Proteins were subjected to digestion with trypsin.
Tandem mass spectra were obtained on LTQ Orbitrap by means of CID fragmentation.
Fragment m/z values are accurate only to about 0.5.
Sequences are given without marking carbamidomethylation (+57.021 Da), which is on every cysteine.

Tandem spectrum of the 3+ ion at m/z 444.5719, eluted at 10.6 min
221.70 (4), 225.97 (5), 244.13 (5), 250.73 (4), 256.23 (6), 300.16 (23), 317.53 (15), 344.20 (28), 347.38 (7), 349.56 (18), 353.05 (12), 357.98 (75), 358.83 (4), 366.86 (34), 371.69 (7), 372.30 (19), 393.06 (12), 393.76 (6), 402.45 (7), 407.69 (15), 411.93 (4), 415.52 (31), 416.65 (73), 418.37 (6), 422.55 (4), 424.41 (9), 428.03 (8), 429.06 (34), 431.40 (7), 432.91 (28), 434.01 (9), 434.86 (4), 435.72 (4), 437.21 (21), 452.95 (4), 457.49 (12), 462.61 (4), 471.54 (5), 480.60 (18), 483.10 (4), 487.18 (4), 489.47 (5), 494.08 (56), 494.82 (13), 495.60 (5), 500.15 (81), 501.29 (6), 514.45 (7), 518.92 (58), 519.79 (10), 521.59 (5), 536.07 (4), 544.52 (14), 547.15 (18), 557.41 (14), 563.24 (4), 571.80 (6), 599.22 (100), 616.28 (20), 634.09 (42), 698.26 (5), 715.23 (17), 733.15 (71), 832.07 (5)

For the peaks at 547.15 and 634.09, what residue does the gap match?
A residue mass of 87.03, that of serine (S), matches the observed gap of 86.94.

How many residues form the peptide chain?
Length: 12 residues.

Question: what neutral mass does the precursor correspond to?
Take the m/z, subtract 1.00728, multiply what remains by 3, and you get 1330.694 Da.

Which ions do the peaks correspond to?
  599.22 y5
  500.15 y4
  416.65 b8^2
  733.15 b7
  634.09 b6
  429.06 y8^2
  366.86 b7^2
  300.16 y5^2
  372.30 y3
  547.15 b5
  480.60 b9^2
  349.56 y6^2
  715.23 b7-18
  407.69 b8-18^2
  317.53 b6^2
  544.52 b10^2
  393.06 y7^2
  501.29 y4 M+1
  698.26 y6
  244.13 y2
  483.10 y4-17

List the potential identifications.
1. KM(+15.99)EAASVVQQPK 0.99

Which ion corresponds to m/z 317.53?
m/z: 317.53 | Ion: b6^2 | Description: the first 6 residues (KMEAAS), charge 2+

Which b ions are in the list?
b5, b6, b7, b8, b9 and b10.